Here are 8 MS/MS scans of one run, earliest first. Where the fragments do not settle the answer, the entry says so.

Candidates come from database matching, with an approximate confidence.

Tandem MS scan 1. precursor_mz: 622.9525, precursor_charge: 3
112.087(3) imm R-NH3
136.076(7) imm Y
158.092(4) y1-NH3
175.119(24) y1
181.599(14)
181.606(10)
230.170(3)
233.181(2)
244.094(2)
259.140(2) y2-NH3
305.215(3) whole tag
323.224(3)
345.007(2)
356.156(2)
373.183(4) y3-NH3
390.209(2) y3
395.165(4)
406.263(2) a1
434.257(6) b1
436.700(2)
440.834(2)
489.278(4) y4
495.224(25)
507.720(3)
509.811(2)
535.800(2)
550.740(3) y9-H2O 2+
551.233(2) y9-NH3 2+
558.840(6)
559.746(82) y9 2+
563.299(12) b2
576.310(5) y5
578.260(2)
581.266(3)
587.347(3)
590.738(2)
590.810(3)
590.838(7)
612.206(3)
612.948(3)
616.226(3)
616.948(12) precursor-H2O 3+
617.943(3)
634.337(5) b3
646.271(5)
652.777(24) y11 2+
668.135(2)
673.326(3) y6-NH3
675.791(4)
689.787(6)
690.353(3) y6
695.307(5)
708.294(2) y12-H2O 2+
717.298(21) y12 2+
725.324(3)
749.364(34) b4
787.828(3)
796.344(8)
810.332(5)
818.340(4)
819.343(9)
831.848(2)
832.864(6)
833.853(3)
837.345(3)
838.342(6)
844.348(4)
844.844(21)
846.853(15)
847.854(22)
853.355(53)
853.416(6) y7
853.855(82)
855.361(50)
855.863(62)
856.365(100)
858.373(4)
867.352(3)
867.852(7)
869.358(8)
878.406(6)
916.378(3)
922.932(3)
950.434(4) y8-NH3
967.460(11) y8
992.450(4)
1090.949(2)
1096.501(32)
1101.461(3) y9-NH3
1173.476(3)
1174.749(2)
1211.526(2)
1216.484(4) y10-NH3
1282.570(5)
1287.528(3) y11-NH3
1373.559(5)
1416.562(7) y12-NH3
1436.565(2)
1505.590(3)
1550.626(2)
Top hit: [TMTpro]-EEADENYNSVNTR + a sodium ion in place of a proton (+21.982 Da) (site open), high

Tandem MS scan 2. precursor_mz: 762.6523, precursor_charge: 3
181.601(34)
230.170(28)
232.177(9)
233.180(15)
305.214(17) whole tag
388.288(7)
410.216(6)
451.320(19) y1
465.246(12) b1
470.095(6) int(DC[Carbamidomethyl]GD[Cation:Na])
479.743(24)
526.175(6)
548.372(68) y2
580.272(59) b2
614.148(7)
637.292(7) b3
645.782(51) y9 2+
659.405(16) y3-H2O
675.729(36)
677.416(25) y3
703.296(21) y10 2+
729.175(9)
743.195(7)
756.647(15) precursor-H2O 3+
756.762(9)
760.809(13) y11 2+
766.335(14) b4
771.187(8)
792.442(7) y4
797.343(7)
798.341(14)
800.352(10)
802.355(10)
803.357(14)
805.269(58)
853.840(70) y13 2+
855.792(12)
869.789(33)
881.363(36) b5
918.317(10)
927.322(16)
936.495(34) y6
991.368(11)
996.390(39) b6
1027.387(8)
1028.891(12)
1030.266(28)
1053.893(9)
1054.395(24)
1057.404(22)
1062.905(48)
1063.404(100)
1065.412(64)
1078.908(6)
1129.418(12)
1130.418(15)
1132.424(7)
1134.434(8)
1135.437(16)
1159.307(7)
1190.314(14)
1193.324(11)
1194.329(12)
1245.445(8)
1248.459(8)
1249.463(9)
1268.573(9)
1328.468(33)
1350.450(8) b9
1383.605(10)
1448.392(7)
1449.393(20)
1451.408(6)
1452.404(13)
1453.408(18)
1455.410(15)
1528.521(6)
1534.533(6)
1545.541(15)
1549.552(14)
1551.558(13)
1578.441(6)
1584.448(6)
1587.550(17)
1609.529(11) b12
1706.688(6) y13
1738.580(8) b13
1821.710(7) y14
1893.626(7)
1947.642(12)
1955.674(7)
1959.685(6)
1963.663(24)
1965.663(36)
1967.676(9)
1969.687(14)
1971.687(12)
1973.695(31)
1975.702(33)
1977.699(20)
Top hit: [TMTpro]-C[Carbamidomethyl]DGEDDC[Carbamidomethyl]GDGSDEPK[TMTpro] with a sodium ion in place of a proton (+21.982 Da) (unlocalised), high

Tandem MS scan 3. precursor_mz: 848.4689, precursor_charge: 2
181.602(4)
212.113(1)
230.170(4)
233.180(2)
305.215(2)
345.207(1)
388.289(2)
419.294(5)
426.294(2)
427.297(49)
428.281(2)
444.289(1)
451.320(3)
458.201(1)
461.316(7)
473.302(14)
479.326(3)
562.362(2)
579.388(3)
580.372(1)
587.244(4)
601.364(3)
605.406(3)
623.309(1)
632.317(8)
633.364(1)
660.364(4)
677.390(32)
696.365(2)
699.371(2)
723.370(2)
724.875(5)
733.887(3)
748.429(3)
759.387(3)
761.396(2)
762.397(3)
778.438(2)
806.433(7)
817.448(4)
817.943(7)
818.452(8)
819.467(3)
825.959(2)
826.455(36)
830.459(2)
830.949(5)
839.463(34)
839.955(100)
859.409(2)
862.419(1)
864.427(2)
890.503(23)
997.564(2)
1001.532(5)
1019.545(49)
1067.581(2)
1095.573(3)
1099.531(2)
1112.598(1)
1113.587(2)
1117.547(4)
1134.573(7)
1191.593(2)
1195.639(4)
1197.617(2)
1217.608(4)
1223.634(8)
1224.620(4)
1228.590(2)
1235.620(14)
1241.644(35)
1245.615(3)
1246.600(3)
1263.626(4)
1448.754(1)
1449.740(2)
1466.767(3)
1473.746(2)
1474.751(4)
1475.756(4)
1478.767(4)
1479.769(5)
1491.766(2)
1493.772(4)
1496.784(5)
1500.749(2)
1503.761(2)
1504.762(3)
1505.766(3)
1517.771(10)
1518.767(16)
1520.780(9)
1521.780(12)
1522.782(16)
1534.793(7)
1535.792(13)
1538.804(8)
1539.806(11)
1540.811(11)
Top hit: unassigned

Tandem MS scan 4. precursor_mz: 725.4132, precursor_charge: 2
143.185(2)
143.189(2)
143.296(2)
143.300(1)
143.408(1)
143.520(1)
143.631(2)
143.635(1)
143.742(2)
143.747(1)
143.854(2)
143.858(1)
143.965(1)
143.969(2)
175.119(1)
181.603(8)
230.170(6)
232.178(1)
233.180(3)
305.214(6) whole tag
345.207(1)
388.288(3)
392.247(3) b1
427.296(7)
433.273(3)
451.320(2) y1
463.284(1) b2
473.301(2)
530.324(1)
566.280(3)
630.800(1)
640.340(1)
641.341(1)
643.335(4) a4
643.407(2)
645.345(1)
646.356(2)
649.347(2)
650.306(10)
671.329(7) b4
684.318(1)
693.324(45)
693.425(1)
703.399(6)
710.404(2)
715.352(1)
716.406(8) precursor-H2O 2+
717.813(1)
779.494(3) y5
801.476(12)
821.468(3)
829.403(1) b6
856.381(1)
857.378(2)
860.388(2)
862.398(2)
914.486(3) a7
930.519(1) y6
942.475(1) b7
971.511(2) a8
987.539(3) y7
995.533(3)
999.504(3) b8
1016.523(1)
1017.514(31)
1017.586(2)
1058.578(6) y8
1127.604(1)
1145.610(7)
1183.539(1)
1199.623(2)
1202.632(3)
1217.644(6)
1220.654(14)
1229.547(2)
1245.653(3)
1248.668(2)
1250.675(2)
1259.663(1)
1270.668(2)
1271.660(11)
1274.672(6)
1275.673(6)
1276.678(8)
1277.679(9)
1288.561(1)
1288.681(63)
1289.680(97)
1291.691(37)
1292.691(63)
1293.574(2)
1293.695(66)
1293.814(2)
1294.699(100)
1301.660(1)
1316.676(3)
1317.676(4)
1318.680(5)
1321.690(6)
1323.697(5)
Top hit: [TMTpro]-SAGEGTLGK[TMTpro], carrying a sodium ion in place of a proton (+21.982 Da) at an undetermined site, low

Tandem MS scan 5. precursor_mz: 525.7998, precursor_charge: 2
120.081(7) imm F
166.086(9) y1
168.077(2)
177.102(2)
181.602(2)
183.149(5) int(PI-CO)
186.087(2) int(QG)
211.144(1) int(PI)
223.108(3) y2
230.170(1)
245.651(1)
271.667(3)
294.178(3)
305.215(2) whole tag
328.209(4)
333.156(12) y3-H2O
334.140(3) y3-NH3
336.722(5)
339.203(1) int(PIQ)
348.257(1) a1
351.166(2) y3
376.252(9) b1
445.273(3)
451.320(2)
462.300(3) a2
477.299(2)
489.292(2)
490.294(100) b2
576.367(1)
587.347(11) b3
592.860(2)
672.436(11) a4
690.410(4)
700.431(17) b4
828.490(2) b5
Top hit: [TMTpro]-ANPIQGF, very high

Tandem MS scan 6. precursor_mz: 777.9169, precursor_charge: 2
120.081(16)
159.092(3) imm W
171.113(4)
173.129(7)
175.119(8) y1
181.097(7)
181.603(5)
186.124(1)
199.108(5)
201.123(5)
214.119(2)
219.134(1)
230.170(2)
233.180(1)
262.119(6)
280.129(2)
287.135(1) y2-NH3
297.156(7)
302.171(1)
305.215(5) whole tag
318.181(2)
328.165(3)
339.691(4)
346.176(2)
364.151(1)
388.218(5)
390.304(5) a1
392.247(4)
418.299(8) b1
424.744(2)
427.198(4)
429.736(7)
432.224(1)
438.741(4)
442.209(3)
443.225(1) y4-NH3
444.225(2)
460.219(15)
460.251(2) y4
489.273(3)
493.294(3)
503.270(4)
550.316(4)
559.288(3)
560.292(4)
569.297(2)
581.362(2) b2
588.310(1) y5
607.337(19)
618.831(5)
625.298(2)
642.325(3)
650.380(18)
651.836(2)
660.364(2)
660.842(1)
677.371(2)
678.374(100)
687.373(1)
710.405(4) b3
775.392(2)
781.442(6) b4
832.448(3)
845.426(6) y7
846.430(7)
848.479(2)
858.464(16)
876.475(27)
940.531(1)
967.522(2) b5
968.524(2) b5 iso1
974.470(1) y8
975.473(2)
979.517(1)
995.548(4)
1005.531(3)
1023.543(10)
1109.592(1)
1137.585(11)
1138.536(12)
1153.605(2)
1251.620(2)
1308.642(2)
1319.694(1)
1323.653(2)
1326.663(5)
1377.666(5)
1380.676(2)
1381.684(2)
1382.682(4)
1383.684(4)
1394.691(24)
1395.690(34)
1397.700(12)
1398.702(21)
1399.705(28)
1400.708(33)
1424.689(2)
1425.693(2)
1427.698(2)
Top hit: [TMTpro]-IYEAWQGVER, high

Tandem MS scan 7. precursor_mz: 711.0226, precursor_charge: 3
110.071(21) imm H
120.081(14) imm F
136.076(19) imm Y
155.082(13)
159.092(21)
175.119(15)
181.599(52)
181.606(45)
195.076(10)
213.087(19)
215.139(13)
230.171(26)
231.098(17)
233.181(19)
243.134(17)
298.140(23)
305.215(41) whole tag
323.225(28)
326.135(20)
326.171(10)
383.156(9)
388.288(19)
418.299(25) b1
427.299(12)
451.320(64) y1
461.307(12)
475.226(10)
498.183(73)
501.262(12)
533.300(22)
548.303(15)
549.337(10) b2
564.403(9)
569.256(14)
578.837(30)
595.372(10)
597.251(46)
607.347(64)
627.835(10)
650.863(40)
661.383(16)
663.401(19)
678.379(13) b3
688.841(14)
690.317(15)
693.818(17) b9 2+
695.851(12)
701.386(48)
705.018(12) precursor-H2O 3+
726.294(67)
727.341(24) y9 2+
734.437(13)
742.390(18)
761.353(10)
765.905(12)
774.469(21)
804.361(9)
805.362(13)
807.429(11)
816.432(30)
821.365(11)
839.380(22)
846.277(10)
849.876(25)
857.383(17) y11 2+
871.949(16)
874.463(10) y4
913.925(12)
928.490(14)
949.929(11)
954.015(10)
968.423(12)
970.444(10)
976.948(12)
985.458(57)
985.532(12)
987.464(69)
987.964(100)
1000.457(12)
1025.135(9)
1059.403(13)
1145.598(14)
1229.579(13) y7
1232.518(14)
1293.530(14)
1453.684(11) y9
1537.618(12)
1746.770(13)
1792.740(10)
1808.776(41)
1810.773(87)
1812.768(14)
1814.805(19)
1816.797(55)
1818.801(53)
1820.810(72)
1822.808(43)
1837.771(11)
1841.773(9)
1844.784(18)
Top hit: [TMTpro]-LMESHGFEEYMK[TMTpro] plus a sodium ion in place of a proton (+21.982 Da), site not determined, very low

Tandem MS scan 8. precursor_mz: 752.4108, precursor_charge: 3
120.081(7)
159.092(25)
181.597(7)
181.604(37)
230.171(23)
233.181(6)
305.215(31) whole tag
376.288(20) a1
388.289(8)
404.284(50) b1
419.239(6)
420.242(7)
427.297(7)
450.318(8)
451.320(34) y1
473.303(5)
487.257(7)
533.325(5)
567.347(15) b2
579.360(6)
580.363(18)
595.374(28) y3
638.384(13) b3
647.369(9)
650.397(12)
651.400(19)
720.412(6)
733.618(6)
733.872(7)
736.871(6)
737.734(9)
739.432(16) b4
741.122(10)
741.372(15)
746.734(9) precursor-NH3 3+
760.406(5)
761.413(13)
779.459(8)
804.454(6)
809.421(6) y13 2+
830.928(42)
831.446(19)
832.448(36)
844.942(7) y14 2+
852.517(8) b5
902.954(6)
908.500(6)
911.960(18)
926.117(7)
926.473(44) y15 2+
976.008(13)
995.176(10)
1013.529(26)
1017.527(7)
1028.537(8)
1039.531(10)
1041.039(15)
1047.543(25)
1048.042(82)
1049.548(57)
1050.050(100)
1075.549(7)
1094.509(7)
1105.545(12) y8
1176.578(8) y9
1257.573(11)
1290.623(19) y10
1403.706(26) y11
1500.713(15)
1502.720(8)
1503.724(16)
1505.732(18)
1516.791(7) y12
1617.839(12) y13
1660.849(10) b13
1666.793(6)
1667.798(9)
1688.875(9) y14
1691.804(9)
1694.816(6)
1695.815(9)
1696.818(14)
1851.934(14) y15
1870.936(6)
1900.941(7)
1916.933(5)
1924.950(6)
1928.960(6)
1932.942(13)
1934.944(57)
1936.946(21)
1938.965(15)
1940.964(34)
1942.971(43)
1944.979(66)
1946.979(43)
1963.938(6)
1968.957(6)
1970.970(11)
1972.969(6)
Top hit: [TMTpro]-VYATILNAGTNTDGSK[TMTpro] and a sodium ion in place of a proton (+21.982 Da), position not fixed by the fragments, high

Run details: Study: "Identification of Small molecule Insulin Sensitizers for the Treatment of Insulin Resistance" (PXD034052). The material is from Mus musculus. Protein digestion was performed with trypsin. Spectra were acquired by HCD fragmentation; the instrument was Orbitrap Eclipse.